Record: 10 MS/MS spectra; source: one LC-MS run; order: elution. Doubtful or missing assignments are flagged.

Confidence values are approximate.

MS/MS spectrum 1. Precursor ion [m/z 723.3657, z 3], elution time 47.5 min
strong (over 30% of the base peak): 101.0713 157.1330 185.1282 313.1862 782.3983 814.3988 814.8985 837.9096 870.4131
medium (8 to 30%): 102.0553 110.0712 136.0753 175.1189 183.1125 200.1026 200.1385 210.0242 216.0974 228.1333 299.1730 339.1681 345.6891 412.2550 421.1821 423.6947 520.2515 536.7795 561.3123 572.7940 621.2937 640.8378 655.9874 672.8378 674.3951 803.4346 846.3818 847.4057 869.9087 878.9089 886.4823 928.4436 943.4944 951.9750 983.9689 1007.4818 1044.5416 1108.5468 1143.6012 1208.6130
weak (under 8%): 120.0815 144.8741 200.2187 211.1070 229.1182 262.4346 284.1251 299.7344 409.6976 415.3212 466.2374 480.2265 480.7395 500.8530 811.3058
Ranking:
#1 LAQVEPGEHVTGM[Oxidation]ELE[Dehydrated]FKR, high, 85%
#2 something unlisted, very low, 15%
Formula: C95H150N26O30S | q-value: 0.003
Fragment ions: imm(Q) (101.0713), imm(E) (102.0553), imm(H) (110.0712), imm(F) (120.0815), a2 (157.1330), y1 (175.1189), b2 (185.1282), internal AQ (200.1026), internal QV-CO (200.1385), internal VE-H2O (211.1070), internal QV (228.1333), internal VE (229.1182), internal EPG (284.1251), internal AQV (299.1730), b3 (313.1862), b4 (412.2550), internal PGEH (421.1821), internal PGEHV (520.2515), y4 (561.3123), b11-NH3(2+) (572.7940), internal PGEHVT (621.2937), y11-CH4SO(2+) (640.8378), y11(2+) (672.8378), y5 (674.3951), y14-CH4SO(2+) (782.3983), y6 (803.4346), y14(2+) (814.3988), y14(2+) 13C (814.8985), y15-H2O(2+) (869.9087), y15-NH3(2+) (870.4131), y15(2+) (878.9089), y16(2+) (928.4436), y8-CH4SO (943.4944), y17-NH3(2+) (983.9689), y8 (1007.4818), y9-CH4SO (1044.5416), y9 (1108.5468)

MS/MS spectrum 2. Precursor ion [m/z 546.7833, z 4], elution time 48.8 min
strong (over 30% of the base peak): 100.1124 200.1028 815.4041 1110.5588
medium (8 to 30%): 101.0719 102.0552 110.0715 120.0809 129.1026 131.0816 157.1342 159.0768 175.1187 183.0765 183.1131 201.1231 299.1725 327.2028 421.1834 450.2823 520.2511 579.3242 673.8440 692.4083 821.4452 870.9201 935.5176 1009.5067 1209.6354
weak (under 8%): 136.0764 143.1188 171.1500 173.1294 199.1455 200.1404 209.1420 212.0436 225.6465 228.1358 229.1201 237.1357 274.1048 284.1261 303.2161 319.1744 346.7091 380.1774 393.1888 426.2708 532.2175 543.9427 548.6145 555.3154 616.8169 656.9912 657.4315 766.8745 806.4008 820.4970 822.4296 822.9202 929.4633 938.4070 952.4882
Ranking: not identified

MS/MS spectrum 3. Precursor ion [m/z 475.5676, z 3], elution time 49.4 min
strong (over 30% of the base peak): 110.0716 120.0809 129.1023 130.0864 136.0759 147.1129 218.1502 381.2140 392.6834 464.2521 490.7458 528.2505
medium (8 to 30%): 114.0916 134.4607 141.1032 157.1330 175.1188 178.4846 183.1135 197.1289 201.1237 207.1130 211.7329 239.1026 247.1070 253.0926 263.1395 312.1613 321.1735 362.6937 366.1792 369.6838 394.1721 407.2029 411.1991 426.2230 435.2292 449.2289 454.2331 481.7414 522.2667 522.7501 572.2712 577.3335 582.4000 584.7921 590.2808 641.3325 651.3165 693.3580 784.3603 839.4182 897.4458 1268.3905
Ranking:
#1 [Formyl]-LDHKFDLM[Oxidation]YAK, high, 85%
#2 something unlisted, very low, 15%
Formula: C65H97N15O19S | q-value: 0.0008
Fragment ions: imm(H) (110.0716), a1 (114.0916), imm(F) (120.0809), y1-H2O (129.1023), y1-NH3 (130.0864), imm(Y) (136.0759), y1 (147.1129), y2-NH3 (201.1237), y2 (218.1502), b2-H2O (239.1026), internal DH (253.0926), y5(2+) (321.1735), a3 (366.1792), y6-H2O(2+) (369.6838), y3 (381.2140), b6(2+) (392.6834), b3 (394.1721), b7(2+) (449.2289), p-CH4SO(3+) (454.2331), y4-CH4SO (464.2521), b4 (522.2667), b8(2+) (522.7501), y4 (528.2505), y5-CH4SO (577.3335), y9(2+) (584.7921), y5 (641.3325), b5-H2O (651.3165), b6 (784.3603), b7 (897.4458)

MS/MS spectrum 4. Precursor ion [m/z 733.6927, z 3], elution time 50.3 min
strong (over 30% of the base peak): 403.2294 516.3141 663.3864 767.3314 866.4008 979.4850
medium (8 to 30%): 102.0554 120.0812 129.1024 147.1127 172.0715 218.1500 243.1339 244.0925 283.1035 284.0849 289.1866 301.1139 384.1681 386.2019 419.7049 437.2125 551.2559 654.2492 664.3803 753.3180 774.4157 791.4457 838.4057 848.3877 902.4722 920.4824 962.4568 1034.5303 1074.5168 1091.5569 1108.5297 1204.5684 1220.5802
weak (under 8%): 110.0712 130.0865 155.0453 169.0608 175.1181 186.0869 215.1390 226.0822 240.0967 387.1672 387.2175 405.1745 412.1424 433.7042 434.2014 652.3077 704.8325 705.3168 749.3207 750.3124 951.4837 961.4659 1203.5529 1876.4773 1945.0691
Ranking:
#1 LGEHNTDVLEGNEQFINAAK, moderate, 75%
#2 something unlisted, very low, 25%
Fragment ions: imm(E) (102.0554), imm(H) (110.0712), imm(F) (120.0812), y1-H2O (129.1024), y1-NH3 (130.0865), y1 (147.1127), internal GN (172.0715), internal NA (186.0869), internal LE-CO (215.1390), y2 (218.1500), internal NE-H2O (226.0822), internal LE (243.1339), internal NE (244.0925), internal EGN-H2O (283.1035), y3 (289.1866), internal EGN (301.1139), b7(2+) (384.1681), y4-NH3 (386.2019), internal EQF-H2O (387.1672), y4 (403.2294), internal EQF (405.1745), b8(2+) (433.7042), b4 (437.2125), y5 (516.3141), b5 (551.2559), b6 (652.3077), y6 (663.3864), b7-H2O (749.3207), b7-NH3 (750.3124), b7 (767.3314), y7-NH3 (774.4157), y7 (791.4457), a8 (838.4057), b8-H2O (848.3877), b8 (866.4008), y8-H2O (902.4722), y8 (920.4824), a9 (951.4837), b9-H2O (961.4659), b9-NH3 (962.4568), b9 (979.4850), y9 (1034.5303), y10-NH3 (1074.5168), y10 (1091.5569), b10 (1108.5297), y11-NH3 (1203.5529), y11 (1220.5802)

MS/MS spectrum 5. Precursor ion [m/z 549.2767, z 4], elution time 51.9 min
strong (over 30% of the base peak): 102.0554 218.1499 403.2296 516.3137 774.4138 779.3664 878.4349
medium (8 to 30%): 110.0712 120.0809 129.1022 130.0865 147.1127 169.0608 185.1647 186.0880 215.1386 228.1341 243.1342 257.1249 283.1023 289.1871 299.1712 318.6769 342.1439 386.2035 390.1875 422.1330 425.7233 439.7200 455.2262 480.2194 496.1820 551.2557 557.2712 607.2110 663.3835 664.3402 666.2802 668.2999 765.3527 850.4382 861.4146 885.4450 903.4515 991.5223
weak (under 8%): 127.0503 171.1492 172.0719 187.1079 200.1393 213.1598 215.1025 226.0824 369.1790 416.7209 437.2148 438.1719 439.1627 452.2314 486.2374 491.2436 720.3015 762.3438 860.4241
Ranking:
#1 LGEHNIDVLEGNEQ[Ammonia-loss]FINAAK, moderate, 70%
#2 something unlisted, very low, 30%
Fragment ions: imm(E) (102.0554), imm(H) (110.0712), imm(F) (120.0809), y1-H2O (129.1022), y1-NH3 (130.0865), y1 (147.1127), internal GN (172.0719), internal VL-CO (185.1647), internal NA (186.0880), internal DV-CO (187.1079), y2-H2O (200.1393), internal VL (213.1598), internal DV (215.1025), internal LE-CO (215.1386), y2 (218.1499), internal NI (228.1341), internal LE (243.1342), internal NAA (257.1249), y3 (289.1871), internal INA (299.1712), y4-NH3 (386.2035), b7(2+) (390.1875), y4 (403.2296), b4 (437.2148), internal GEHN (438.1719), b8(2+) (439.7200), y8(2+) (452.2314), internal HNID (480.2194), internal Q[Ammonia-loss]FIN (486.2374), y5 (516.3137), b5 (551.2557), y6 (663.3835), b6 (664.3402), b7-NH3 (762.3438), y7 (774.4138), b7 (779.3664), a8 (850.4382), b8-H2O (860.4241), b8-NH3 (861.4146), b8 (878.4349), y8-H2O (885.4450), y8 (903.4515), b9 (991.5223)

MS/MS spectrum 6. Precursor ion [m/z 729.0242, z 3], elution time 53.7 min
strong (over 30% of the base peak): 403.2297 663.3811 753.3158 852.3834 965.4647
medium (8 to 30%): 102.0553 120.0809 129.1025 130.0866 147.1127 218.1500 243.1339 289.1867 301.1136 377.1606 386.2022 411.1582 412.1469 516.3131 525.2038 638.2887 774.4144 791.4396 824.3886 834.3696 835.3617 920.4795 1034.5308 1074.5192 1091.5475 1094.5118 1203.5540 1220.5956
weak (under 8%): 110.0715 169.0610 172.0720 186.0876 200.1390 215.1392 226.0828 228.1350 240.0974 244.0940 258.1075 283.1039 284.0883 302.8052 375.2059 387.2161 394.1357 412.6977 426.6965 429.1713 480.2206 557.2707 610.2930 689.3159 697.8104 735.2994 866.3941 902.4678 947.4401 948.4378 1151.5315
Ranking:
#1 LGEHNSDVLEGNEQFINAAK, moderate, 75%
#2 something unlisted, very low, 25%
Fragment ions: imm(E) (102.0553), imm(H) (110.0715), imm(F) (120.0809), y1-H2O (129.1025), y1-NH3 (130.0866), y1 (147.1127), internal GN (172.0720), internal NA (186.0876), y2-H2O (200.1390), internal LE-CO (215.1392), y2 (218.1500), internal NE-H2O (226.0828), internal IN (228.1350), internal EQ-H2O (240.0974), internal LE (243.1339), internal NE (244.0940), internal EQ (258.1075), internal EGN-H2O (283.1039), y3 (289.1867), internal EGN (301.1136), b7(2+) (377.1606), y4-NH3 (386.2022), y4 (403.2297), b8(2+) (426.6965), internal GNEQ (429.1713), y5 (516.3131), a6 (610.2930), b6 (638.2887), y6 (663.3811), b13(2+) (697.8104), b7-H2O (735.2994), b7 (753.3158), y7-NH3 (774.4144), y7 (791.4396), a8 (824.3886), b8-H2O (834.3696), b8 (852.3834), y8-H2O (902.4678), y8 (920.4795), b9-NH3 (948.4378), b9 (965.4647), y9 (1034.5308), y10-NH3 (1074.5192), y10 (1091.5475), b10 (1094.5118), b11 (1151.5315), y11-NH3 (1203.5540), y11 (1220.5956)

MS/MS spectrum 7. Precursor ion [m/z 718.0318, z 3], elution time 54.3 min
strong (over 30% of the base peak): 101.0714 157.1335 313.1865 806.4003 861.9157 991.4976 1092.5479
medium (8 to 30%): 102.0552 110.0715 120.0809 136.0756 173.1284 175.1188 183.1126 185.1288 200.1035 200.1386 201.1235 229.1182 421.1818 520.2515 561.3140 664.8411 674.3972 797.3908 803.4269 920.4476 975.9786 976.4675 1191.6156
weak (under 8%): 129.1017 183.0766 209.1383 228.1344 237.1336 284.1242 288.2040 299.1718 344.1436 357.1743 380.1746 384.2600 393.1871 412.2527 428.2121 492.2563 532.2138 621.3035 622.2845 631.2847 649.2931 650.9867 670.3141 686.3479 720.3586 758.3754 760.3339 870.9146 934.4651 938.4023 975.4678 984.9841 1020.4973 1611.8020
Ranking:
#1 LAQVEPGEHVTGMELE[Dehydrated]FKR, high, 85%
#2 something unlisted, very low, 15%
Formula: C95H150N26O29S | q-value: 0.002
Fragment ions: imm(Q) (101.0714), imm(E) (102.0552), imm(H) (110.0715), imm(F) (120.0809), a2 (157.1335), internal VT-CO (173.1284), y1 (175.1188), internal VT-H2O (183.1126), b2 (185.1288), internal AQ (200.1035), internal QV-CO (200.1386), internal VT (201.1235), internal HV-CO (209.1383), internal QV (228.1344), internal VE (229.1182), internal HV (237.1336), internal EPG (284.1242), internal AQV (299.1718), b3 (313.1865), internal QVE (357.1743), a4 (384.2600), b4 (412.2527), internal PGEH (421.1818), internal AQVE (428.2121), internal PGEHV (520.2515), y4 (561.3140), y11(2+) (664.8411), y5 (674.3972), y12-H2O(2+) (720.3586), y14-H2O(2+) (797.3908), y6 (803.4269), y14(2+) (806.4003), y15-H2O(2+) (861.9157), y15(2+) (870.9146), y16(2+) (920.4476), y7 (934.4651), y17-H2O(2+) (975.4678), y17-NH3(2+) (975.9786), y8 (991.4976), y9 (1092.5479), y10 (1191.6156), y14 (1611.8020)

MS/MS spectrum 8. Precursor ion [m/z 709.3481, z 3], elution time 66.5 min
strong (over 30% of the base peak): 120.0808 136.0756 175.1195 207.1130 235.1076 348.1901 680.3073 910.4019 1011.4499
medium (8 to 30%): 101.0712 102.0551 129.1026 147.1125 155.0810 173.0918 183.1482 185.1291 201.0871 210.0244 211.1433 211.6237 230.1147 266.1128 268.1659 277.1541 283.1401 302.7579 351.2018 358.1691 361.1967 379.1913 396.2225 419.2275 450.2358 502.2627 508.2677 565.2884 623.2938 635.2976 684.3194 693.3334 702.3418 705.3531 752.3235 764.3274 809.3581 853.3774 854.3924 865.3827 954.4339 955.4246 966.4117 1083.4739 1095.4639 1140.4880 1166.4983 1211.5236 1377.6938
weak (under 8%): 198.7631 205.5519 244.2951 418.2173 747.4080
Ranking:
#1 AYIATQGPLAETTE[Carbamidomethyl]DFWR, very low, 20%
#2 AYIATQGPLAETTED[Carbamidomethyl]FWR, very low, 15%
#3 something unlisted, moderate, 65%
Fragment ions for the leading candidate: imm(Q) (101.0712), imm(E) (102.0551), imm(F) (120.0808), imm(Y) (136.0756), internal GP (155.0810), internal AT (173.0918), y1 (175.1195), internal PL-CO (183.1482), internal IA (185.1291), internal AE (201.0871), a2 (207.1130), internal PL (211.1433), internal TQ (230.1147), b2 (235.1076), internal GPL (268.1659), internal YI (277.1541), internal QGP (283.1401), b3 (348.1901), internal ATQG (358.1691), y2 (361.1967), internal QGPL (396.2225), b4 (419.2275), b5-H2O (502.2627), y3 (508.2677), y4 (623.2938), y11-H2O(2+) (702.3418), b7 (705.3531), y5 (809.3581), y14(2+) (854.3924), y6 (910.4019), y7 (1011.4499), y8 (1140.4880), y9 (1211.5236)

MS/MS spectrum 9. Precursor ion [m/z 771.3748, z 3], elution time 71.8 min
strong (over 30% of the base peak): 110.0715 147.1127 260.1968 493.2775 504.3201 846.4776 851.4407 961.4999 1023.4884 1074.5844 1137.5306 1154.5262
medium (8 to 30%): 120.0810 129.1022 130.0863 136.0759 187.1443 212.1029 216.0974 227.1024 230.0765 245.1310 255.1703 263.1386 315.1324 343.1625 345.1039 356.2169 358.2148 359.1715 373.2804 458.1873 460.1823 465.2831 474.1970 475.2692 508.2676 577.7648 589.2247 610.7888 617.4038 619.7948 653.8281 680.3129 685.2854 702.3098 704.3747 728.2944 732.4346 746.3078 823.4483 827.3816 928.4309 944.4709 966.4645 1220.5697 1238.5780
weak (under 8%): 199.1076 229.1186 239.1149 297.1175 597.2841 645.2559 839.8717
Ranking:
#1 Q[Deamidated]NAYIATQGPLPETFGDFWR, low, 40%
#2 QNAYIATQGPLPETFGDFWR with an M+1 precursor, very low, 35%
#3 QN[Deamidated]AYIATQGPLPETFGDFWR, very low, 10%
#4 something unlisted, very low, 15%
Fragment ions for the leading candidate: imm(F) (120.0810), imm(Y) (136.0759), a2 (216.0974), b3-H2O (297.1175), b3 (315.1324), b4-H2O (460.1823), y3 (508.2676), y9(2+) (577.7648), y5 (680.3129), y6 (827.3816), y7 (928.4309), y9 (1154.5262)

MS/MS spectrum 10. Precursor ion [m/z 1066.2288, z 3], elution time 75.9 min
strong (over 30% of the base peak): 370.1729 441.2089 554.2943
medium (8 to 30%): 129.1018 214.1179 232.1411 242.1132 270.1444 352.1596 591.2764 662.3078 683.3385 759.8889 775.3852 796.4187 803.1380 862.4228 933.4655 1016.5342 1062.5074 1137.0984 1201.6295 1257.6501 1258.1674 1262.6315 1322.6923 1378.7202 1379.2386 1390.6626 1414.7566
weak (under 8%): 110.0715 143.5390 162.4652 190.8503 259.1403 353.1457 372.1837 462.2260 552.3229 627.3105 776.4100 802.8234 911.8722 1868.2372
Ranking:
#1 [Formyl]-NVQALEIELQSQLALKQSLEASLAETEGR, high, 90%
Formula: C136H230N38O50 | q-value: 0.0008 | Organism: Homo sapiens
Fragment ions: a2 (214.1179), y2 (232.1411), b2 (242.1132), b3-H2O (352.1596), b3-NH3 (353.1457), b3 (370.1729), b4 (441.2089), y4 (462.2260), b5 (554.2943), y5 (591.2764), y6 (662.3078), b6 (683.3385), y14(2+) (759.8889), y7 (775.3852), b7 (796.4187), y8 (862.4228), y9 (933.4655), y10 (1062.5074), y23(2+) (1257.6501), y12 (1262.6315), y25(2+) (1378.7202), y13 (1390.6626)

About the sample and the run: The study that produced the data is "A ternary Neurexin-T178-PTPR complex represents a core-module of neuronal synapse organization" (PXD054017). The study's record names Mus musculus and Rattus norvegicus. Proteolysis was carried out with trypsin.